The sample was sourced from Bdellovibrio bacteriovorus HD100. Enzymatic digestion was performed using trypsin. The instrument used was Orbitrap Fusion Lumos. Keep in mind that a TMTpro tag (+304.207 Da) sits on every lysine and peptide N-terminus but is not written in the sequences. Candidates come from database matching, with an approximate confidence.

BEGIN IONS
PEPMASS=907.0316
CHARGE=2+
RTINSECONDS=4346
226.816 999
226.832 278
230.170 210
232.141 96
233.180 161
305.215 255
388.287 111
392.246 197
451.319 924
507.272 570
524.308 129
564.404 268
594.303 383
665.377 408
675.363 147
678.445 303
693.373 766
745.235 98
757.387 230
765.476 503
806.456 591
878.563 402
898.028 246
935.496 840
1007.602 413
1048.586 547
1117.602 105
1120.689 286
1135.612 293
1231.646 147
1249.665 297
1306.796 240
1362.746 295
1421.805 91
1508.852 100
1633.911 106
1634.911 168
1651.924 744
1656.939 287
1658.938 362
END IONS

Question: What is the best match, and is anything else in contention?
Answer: SDSVIELSNIK
Reliability: confident, 99%

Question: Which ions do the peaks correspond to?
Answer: intact tag at 305.215, b1 at 392.246, y1 at 451.319, b2 at 507.272, y2 at 564.404, b3 at 594.303, a4 at 665.377, b4-H2O at 675.363, y3 at 678.445, b4 at 693.373, y4 at 765.476, b5 at 806.456, y5 at 878.563, prec-H2O^2 at 898.028, b6 at 935.496, y6 at 1007.602, b7 at 1048.586, b8-H2O at 1117.602, y7 at 1120.689, b8 at 1135.612, b9-H2O at 1231.646, b9 at 1249.665, y9 at 1306.796, b10 at 1362.746, y10 at 1421.805